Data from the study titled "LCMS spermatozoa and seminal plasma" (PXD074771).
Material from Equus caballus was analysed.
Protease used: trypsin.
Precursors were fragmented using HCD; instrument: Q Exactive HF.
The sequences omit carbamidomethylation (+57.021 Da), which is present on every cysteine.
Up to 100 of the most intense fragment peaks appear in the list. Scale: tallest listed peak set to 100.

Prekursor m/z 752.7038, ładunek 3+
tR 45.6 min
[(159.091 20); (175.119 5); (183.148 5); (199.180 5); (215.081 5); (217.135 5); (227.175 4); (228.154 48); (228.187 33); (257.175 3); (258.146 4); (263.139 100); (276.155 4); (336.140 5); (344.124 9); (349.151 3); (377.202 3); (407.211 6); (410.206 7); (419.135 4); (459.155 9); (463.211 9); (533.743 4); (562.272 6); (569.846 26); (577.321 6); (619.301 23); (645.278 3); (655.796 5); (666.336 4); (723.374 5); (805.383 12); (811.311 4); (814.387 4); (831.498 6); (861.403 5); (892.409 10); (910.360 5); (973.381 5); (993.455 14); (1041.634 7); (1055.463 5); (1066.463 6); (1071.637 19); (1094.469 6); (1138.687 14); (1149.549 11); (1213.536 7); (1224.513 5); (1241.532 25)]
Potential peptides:
1. [Formyl]-WEDIQNSGCPPLVQSTGLVK - 0.40
Precursor neutral mass: 2255.090 Da
Explained peaks:
y8 831.498
y10 1041.634
y11 1138.687
y11++ 569.846
b1 215.081
b2 344.124
b3 459.155
imm. W 159.091